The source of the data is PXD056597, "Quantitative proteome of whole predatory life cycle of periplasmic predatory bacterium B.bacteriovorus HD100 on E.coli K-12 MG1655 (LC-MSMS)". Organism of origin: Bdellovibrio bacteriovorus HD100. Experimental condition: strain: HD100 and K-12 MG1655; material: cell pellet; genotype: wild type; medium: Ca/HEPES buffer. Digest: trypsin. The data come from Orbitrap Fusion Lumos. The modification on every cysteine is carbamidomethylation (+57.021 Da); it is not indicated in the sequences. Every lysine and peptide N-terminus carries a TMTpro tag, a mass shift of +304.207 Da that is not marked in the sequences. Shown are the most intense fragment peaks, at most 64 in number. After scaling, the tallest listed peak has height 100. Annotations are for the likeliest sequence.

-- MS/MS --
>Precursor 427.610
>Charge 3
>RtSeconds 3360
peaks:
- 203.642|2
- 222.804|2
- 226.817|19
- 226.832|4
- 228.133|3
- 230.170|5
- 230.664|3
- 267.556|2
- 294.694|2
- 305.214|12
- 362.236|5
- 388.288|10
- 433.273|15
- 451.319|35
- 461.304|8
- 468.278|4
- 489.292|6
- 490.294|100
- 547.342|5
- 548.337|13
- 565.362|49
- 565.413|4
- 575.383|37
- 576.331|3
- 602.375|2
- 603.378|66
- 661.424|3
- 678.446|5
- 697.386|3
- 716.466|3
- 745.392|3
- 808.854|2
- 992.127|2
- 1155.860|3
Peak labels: y1+ = 451.319; y2+ = 565.362; y3+ = 678.446; b1+ = 362.236; b2+ = 433.273; b3+ = 490.294; b4+ = 603.378; b5+ = 716.466; y2-NH3+ = 548.337; y3-NH3+ = 661.424; a4+ = 575.383; int LN = 228.133; tag ion = 305.214
Candidates, best first:
- GAGILNK	very high
Mods: only the fixed ones
Theoretical neutral mass: 1279.8109 Da
Share of listed intensity explained: 79%
Backbone bonds with an ion: 6 of 6
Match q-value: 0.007
Residues whose order the peaks leave open: none